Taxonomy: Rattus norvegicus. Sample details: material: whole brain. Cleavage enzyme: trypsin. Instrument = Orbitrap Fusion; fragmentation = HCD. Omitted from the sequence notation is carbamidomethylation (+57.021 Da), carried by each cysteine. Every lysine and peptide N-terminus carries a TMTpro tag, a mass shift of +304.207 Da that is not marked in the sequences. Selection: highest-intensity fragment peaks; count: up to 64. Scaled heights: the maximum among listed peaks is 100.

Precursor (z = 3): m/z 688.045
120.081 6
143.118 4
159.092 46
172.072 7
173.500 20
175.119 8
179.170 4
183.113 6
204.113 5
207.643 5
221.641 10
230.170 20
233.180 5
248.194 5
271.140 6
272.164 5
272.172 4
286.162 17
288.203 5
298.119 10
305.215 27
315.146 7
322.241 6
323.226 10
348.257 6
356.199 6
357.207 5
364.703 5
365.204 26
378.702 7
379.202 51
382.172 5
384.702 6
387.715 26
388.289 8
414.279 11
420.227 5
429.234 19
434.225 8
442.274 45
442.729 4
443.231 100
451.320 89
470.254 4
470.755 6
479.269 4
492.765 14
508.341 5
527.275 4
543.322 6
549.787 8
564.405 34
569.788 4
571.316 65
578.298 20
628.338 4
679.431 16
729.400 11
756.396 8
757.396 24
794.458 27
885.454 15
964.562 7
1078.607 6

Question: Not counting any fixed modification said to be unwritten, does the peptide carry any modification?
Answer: None to report.

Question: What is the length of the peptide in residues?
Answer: 12 residues long.

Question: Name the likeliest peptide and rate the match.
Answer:
1) HEWQVNGLDDIK - firm

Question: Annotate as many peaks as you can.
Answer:
451.320 y1 +K
564.405 y2 +I
679.431 y3 +D
794.458 y4 +D
964.562 y6 +GL
1078.607 y7 +N
442.274 b1 +H
221.641 b1 2+
571.316 b2 +E
286.162 b2 2+
757.396 b3 +W
379.202 b3 2+
885.454 b4 +Q
443.231 b4 2+
492.765 b5 2+ +V
549.787 b6 2+ +N
578.298 b7 2+ +G
434.225 b4-H2O 2+
569.788 b7-NH3 2+
414.279 a1
543.322 a2
729.400 a3
172.072 int. NG
271.140 int. VNG
315.146 int. WQ
159.092 Imm-W
305.215 whole tag

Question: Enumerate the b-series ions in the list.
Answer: b1, b2, b3, b4, b5, b6 and b7.

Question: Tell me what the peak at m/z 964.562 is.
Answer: The peak at m/z 964.562 belongs to y6, i.e. the last 6 residues (GLDDIK), charge 1+.

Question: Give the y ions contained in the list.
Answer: y1, y2, y3, y4, y6 and y7.